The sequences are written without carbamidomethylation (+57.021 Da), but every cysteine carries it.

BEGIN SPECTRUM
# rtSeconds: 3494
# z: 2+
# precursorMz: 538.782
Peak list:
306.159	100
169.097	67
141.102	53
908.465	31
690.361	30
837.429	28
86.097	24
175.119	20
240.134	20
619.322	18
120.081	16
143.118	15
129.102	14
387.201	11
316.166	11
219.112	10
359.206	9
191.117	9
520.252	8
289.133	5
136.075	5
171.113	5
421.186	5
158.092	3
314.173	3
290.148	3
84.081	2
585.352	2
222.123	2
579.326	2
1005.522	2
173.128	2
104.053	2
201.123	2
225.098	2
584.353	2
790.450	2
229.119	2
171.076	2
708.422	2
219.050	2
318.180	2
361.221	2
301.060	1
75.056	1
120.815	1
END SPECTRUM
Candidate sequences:
1) APAFAVVDMR [99%]
Modified residues: none
Calculated monoisotopic mass: 1075.5485 Da
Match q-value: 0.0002
Observed mass: 1075.549 Da
Explained peaks:
- 104.053: M immonium
- 120.081: F immonium
- 141.102: a(2)+
- 143.118: internal-AV-CO
- 158.092: y(1)-NH3+
- 169.097: b(2)+
- 171.113: internal-AV
- 175.119: y(1)+
- 191.117: internal-AF-CO
- 219.112: internal-AF
- 222.123: b(3)-H2O+
- 240.134: b(3)+
- 289.133: y(2)-NH3+
- 290.148: internal-AFA
- 306.159: y(2)+
- 314.173: internal-VVD
- 316.166: internal-PAF
- 318.180: internal-FAV
- 359.206: a(4)+
- 387.201: b(4)+
- 421.186: y(3)+
- 520.252: y(4)+
- 619.322: y(5)+
- 690.361: y(6)+
- 837.429: y(7)+
- 908.465: y(8)+
- 1005.522: y(9)+

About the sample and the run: Organism(s): Hyphomicrobium sp. MC8b. The enzyme used for digestion was trypsin. MS used: Q Exactive HF.